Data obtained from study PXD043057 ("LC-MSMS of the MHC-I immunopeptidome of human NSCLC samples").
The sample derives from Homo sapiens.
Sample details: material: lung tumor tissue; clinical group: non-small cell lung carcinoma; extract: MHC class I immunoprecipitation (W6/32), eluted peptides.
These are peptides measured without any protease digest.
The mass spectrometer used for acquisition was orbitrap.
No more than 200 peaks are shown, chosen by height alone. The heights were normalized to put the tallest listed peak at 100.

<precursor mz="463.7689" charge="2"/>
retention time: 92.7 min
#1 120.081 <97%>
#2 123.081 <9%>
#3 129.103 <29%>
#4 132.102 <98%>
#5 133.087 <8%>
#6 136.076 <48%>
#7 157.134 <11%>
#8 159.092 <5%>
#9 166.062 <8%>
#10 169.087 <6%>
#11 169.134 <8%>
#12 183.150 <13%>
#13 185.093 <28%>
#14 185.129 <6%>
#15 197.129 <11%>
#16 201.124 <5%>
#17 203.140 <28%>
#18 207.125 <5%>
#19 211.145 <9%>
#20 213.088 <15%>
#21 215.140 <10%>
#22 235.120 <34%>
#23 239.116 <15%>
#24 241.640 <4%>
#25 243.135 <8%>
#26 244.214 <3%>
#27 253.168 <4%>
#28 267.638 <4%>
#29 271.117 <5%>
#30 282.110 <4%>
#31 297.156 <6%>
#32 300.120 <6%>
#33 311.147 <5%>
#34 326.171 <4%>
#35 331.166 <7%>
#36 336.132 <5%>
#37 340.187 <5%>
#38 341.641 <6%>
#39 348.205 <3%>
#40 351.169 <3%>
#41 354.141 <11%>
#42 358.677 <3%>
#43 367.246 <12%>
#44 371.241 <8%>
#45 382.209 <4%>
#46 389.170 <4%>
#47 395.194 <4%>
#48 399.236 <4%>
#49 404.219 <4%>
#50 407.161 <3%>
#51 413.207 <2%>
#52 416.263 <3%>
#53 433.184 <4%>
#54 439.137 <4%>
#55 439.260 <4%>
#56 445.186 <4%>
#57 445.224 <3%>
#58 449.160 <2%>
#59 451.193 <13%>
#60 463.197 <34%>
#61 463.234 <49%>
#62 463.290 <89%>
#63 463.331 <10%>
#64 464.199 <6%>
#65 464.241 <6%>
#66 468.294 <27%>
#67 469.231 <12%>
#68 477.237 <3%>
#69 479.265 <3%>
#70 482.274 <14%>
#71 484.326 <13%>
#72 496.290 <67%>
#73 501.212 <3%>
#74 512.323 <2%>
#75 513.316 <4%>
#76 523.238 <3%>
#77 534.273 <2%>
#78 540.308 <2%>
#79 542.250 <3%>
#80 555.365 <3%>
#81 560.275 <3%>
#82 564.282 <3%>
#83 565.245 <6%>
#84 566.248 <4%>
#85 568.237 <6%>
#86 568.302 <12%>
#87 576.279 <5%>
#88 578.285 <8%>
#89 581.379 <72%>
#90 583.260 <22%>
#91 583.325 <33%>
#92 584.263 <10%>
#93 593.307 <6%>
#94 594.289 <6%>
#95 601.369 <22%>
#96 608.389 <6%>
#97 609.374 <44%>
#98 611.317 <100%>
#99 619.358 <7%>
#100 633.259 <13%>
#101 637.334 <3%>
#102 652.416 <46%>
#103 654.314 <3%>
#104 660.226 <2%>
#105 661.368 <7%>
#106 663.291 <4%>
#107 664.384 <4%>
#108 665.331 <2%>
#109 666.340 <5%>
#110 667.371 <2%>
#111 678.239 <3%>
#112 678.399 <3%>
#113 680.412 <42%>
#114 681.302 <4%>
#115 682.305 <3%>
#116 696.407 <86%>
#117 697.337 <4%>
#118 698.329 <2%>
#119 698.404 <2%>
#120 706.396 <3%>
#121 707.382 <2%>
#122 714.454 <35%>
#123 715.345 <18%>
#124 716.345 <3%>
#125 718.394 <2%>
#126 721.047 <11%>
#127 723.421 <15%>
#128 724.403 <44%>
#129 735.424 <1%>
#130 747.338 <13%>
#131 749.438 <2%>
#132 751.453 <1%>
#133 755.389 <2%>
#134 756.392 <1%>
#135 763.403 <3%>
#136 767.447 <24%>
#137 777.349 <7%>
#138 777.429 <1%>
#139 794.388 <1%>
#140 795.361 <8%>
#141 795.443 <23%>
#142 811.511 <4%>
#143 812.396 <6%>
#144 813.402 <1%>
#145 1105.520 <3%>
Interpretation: DPLREIAL (prob. 0.99)
Calculated mass: 925.5233 Da
Precursor mass error: -0.0 ppm
Share of listed intensity explained: 41%
Bonds covered: 7 of 7
Measured neutral mass: 925.523 Da
Assignments: 611.317: b5+, 132.102: y1+, 696.407: a6+, 496.290: internal PLRE, 724.403: b6+, 609.374: internal PLREI, 680.412: internal PLREIA, 714.454: y6+, 583.325: a5+, 203.140: y2+, 185.093: a2+, 767.447: a7+, 795.443: b7+, 601.369: y5+, 213.088: b2+, 482.274: b4+, 367.246: internal PLR, 297.156: b5-H2O++, 594.289: b5-NH3+, 185.129: y2-H2O+, 593.307: b5-H2O+, 241.640: b4++, 811.511: y7+, 399.236: internal LRE, 326.171: b3+, 706.396: b6-H2O+, 512.323: internal LREI, 707.382: b6-NH3+, 777.429: b7-H2O+